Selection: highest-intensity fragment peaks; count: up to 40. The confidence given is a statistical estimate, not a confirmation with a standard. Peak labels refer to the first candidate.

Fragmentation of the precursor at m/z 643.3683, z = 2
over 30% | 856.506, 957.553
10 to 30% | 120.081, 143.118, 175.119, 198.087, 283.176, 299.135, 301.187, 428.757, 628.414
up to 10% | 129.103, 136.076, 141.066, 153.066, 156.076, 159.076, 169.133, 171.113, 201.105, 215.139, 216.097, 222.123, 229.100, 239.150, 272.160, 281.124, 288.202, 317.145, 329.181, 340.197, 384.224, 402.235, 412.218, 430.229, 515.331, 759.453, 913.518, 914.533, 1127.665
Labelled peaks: 175.119 [y(1)] | 288.202 [y(2)] | 515.331 [y(4)] | 628.414 [y(5)] | 759.453 [y(6)] | 856.506 [y(7)] | 428.757 [y(7)^2+] | 957.553 [y(8)] | 1127.665 [y(10)] | 159.076 [b(2)] | 216.097 [b(3)] | 329.181 [b(4)] | 430.229 [b(5)] | 141.066 [b(2)-H2O] | 198.087 [b(3)-H2O] | 412.218 [b(5)-H2O] | 301.187 [a(4)] | 402.235 [a(5)] | 143.118 [int. GI-CO] | 171.113 [int. GI] | 201.105 [int. PM-CO] | 215.139 [int. IT] | 229.100 [int. PM] | 272.160 [int. TGI]
Best hit: GTGITPMLQVIR
Match confidence: confident
Alternative assignments: none close
Molecular formula: C56H100N16O16S | Error: -0.3 ppm | Intensity explained: 74% | Cleavages seen: 9 of 11 | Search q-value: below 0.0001 | Protein's organism: Mus musculus | Observed mass: 1284.722 Da | Stretches of unproven order: G1-T2, Q9-V10

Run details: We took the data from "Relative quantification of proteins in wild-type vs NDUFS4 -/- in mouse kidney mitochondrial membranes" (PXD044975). The sample is from Mus musculus. Sample conditions: material: kidney mitochondrial membranes; genotype: wild type; health: healthy; time: age 4-5 weeks. The protease here was trypsin. The instrument was Q Exactive HF, and the fragmentation method was HCD.